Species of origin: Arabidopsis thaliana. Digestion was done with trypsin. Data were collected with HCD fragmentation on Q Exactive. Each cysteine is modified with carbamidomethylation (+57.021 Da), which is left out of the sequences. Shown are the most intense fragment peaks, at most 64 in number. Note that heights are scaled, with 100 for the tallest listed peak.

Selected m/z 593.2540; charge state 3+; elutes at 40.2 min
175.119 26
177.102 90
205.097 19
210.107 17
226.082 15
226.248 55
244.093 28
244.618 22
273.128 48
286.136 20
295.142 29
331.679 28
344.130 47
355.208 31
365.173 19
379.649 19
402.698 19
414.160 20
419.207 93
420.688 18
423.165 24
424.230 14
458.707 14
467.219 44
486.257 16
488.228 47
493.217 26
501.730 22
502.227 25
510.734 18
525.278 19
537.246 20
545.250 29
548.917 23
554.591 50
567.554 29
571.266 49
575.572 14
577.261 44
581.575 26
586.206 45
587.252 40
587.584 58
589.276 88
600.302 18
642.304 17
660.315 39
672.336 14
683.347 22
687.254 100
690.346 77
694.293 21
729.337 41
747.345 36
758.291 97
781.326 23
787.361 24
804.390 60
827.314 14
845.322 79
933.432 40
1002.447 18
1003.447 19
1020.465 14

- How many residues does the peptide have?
  The peptide has 15 residues.

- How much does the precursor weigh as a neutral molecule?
  1776.740 Da, from (m/z − 1.00728) × 3.

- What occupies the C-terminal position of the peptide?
  Arginine (R).

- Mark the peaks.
  175.12  y1+
419.21  y3+
210.11  y3++
586.21  y4+
687.25  y5+
344.13  y5++
758.29  y6+
379.65  y6++
845.32  y7+
423.17  y7++
205.10  b2+
577.26  b5+
690.35  b6+
804.39  b7+
402.70  b7++
933.43  b8+
467.22  b8++
1020.47  b9+
510.73  b9++
355.21  y3-CH4SO+
488.23  y4-H3PO4+
244.62  y4-H3PO4++
589.28  y5-H3PO4+
295.14  y5-H3PO4++
660.32  y6-H3PO4+
694.29  y6-CH4SO+
747.35  y7-H3PO4+
781.33  y7-CH4SO+
827.31  y7-H2O+
414.16  y7-H2O++
672.34  b6-H2O+
787.36  b7-NH3+
458.71  b8-NH3++
1002.45  b9-H2O+
501.73  b9-H2O++
502.23  b9-NH3++
537.25  b10-H2O++
177.10  a2+
587.25  precursor-H2O+++
587.58  precursor-NH3+++
226.08  int(NE-H2O)
244.09  int(NE)
486.26  int(KEDL)
1003.45  b9-H2O+ isotope

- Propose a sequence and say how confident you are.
  GFKEDLNESATS(+79.97)PM(+15.99)R - 0.99